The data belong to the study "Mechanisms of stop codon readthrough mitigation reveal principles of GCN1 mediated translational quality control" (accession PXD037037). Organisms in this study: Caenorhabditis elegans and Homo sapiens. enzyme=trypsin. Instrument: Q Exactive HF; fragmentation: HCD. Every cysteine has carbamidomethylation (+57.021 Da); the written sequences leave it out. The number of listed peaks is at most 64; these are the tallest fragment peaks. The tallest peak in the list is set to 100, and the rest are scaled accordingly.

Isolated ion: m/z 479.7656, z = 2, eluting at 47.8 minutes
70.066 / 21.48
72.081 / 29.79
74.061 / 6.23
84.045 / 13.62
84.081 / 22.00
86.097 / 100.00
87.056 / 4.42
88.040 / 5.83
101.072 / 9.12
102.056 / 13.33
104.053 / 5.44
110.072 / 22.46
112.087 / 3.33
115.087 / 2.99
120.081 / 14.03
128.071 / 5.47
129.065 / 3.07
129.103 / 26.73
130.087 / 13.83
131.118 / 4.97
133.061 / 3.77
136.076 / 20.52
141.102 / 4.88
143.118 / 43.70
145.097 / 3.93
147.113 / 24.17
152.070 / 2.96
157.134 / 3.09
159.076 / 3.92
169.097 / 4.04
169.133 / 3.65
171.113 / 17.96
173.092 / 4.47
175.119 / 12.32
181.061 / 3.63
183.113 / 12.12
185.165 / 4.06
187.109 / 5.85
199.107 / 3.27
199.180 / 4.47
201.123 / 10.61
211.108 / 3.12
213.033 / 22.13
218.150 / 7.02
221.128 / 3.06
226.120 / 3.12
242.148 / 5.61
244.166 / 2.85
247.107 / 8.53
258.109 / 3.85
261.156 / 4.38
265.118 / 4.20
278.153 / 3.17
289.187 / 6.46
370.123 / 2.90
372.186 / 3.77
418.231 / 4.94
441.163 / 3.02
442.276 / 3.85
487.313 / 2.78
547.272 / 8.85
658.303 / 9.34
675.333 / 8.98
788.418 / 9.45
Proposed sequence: GLLQEEAAK
Match confidence: 99%
Molecular formula: C41H71N11O15; Calculated mass: 957.5131 Da; Matched intensity: 54%; Protein match: RING-type domain-containing protein (rcs-1, A8WFJ8); Observed mass: 957.517 Da; Residues the ladder does not order: G1-L2
Fragment assignments:
ion	m/z
y(1)	147.113
y(2)	218.150
y(3)	289.187
y(4)	418.231
y(5)	547.272
y(6)	675.333
y(7)	788.418
b(2)	171.113
y(1)-18	129.103
y(1)-17	130.087
y(2)-17	201.123
y(6)-17	658.303
a(2)	143.118
LQ internal	242.148
QE internal	258.109
immonium E-18	84.045
immonium K-17	84.081
immonium L/I	86.097
immonium Q	101.072
immonium E	102.056